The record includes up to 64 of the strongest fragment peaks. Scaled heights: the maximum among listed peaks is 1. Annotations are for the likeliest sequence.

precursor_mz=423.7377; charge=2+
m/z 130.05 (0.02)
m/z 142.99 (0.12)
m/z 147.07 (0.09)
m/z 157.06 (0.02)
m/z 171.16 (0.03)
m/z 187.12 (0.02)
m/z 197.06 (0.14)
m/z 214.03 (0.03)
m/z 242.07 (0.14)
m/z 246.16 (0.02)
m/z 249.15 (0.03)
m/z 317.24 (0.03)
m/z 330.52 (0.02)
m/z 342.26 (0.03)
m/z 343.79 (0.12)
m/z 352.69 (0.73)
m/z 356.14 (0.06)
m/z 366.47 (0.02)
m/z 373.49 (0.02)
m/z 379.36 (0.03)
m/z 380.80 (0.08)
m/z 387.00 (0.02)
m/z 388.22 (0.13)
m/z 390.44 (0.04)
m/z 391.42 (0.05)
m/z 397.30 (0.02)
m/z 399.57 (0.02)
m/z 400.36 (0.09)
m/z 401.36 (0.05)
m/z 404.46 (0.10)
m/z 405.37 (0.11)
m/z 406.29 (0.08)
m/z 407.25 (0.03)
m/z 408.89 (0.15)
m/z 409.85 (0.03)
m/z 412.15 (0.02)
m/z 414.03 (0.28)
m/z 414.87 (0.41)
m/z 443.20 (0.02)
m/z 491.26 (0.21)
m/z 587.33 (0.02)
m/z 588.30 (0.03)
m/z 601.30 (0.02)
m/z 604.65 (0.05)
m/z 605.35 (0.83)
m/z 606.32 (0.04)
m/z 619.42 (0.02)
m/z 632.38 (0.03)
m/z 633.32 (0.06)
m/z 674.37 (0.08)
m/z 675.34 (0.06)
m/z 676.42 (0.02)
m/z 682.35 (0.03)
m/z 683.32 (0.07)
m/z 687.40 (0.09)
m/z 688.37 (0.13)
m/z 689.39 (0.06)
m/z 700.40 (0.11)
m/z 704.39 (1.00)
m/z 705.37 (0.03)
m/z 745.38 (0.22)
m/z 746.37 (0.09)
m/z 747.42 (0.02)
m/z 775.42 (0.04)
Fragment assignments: 147.07 [y1 +K] | 246.16 [y2 +V] | 317.24 [y3 +A] | 491.26 [y5 +SS] | 605.35 [y6 +N] | 704.39 [y7 +V] | 352.69 [y7^2] | 775.42 [y8 +A] | 388.22 [y8^2] | 142.99 [b2 +AA] | 242.07 [b3 +V] | 356.14 [b4 +N] | 443.20 [b5 +S] | 601.30 [b7 +SA] | 700.40 [b8 +V] | 130.05 [y1-NH3] | 587.33 [y6-H2O] | 588.30 [y6-NH3] | 687.40 [y7-NH3] | 343.79 [y7-H2O^2] | 682.35 [b8-H2O] | 683.32 [b8-NH3] | 414.87 [parent-H2O^2] | 606.32 [y6 M+1] | 705.37 [y7 M+1]
Putative peptide: AAVNSSAVK
Match confidence: 0.99
Mods: none
Calculated monoisotopic mass: 845.4607 Da
Cleavages seen: 8 of 8
Residues the ladder does not order: none

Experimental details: The proteins were cleaved with trypsin. The peptide ions were fragmented by CID; the mass spectrometer was LTQ Orbitrap Velos. Low-resolution MS/MS; allow 0.5 m/z on fragment masses.